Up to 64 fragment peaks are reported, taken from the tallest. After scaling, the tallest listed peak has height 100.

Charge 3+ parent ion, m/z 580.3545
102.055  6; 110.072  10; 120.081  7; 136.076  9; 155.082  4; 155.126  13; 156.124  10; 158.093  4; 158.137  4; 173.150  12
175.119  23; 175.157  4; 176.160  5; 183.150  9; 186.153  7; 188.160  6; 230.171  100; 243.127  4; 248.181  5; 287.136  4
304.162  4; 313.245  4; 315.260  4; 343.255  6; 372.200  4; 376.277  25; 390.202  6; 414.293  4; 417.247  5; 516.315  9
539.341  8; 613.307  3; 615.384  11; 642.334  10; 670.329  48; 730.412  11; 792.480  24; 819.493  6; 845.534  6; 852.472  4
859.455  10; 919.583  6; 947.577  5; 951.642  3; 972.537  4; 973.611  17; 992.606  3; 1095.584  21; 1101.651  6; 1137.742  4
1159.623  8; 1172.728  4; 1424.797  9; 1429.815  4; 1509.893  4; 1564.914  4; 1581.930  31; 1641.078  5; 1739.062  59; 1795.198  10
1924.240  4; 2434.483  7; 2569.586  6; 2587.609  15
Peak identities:
376.277,y1
539.341,y2
792.480,y5
390.202,b1
947.577,b4
1101.651,b6
919.583,a4
1739.062,precursor
136.076,imm Y
230.171,whole tag
Ranked matches:
#1 [+229.1629]-C[+57.0215]LSK[+229.1629]PGVYK[+229.1629]	80%
Neutral mass: 1738.042 Da

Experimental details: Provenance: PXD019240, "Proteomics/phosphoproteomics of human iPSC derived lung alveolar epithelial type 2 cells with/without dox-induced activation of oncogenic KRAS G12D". Sample organism: Homo sapiens. Conditions of this sample: strain: iPSC line with NKX2-1 GFP and SFTPC tdTomato reporters; material: iPSC-derived alveolar epithelial type 2 cells; genotype: doxycycline-inducible KRAS G12D in AAVS1; extract: whole proteome; tmt mix: doxycycline vs vehicle. The protein sample was treated with trypsin for digestion. Tandem mass spectra were obtained on Q Exactive HF-X. Peaks come from MaxQuant's processed lists, in which most multiply charged fragments are given as 1+.